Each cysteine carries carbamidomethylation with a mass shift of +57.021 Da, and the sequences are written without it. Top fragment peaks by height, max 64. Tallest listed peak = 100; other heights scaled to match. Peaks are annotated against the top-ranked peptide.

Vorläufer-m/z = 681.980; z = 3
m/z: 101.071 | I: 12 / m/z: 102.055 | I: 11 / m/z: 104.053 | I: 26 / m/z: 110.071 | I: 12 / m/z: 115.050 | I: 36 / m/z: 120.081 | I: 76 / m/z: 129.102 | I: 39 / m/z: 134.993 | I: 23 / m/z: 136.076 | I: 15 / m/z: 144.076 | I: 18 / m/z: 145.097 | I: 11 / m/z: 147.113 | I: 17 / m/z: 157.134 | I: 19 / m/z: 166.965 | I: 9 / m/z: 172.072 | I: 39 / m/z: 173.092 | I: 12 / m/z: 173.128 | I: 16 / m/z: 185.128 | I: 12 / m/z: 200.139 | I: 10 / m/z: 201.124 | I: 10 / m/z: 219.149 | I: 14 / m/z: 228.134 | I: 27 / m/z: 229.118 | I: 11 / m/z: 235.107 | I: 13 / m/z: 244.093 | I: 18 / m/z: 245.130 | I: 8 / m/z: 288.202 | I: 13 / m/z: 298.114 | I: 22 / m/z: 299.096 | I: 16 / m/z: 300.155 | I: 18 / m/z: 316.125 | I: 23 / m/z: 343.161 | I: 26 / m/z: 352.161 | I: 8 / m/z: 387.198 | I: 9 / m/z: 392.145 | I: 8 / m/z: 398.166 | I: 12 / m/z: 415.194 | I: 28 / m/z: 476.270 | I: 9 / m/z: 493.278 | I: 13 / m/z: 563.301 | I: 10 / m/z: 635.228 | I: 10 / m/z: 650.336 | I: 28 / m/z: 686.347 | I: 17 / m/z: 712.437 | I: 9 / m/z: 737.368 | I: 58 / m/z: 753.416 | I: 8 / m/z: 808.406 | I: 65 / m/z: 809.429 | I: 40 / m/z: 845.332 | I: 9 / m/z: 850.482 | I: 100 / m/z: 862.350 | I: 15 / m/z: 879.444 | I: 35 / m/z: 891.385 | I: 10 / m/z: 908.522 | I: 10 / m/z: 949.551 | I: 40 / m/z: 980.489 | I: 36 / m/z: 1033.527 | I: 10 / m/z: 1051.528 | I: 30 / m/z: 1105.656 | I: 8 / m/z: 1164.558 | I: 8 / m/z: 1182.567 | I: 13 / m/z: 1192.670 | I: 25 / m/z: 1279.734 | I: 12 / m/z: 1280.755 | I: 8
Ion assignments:
147.113 y1 +K
476.270 y4 +SLE
563.301 y5 +S
650.336 y6 +S
737.368 y7 +S
808.406 y8 +A
879.444 y9 +A
980.489 y10 +T
1051.528 y11 +A
1182.567 y12 +M
115.050 b1 +[+43.0058]-A
228.134 b2 +L
343.161 b3 +D
862.350 b7
129.102 y1-H2O
1164.558 y12-H2O
845.332 b7-NH3
200.139 a2
145.097 int. AT-CO
173.092 int. AT
173.128 int. SL-CO
201.124 int. SL
229.118 int. LD
244.093 int. EN
392.145 int. DFE
102.055 immonium E
104.053 immonium M
120.081 immonium F
Best match: [+43.0058]-ALDFENEMATAASSSSLEK, 99%
Chemical formula: C84H134N22O35S; Calculated monoisotopic mass: 2042.9103 Da; Bonds covered: 13 of 18; Precursor neutral mass: 2042.918 Da; Stretches of unproven order: F4-E7, S16-E18

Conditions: Sample species: Homo sapiens. Conditions of this sample: run type: fraction series; material: ureter tissue; clinical group: healthy; extract: whole tissue protein extract, OFFGel isoelectric focusing prefractionation, tryptic digest; method: Q Exactive, 120 min reversed-phase gradient, DDA; fraction: OFFGel fraction 4. Acquired with HCD fragmentation.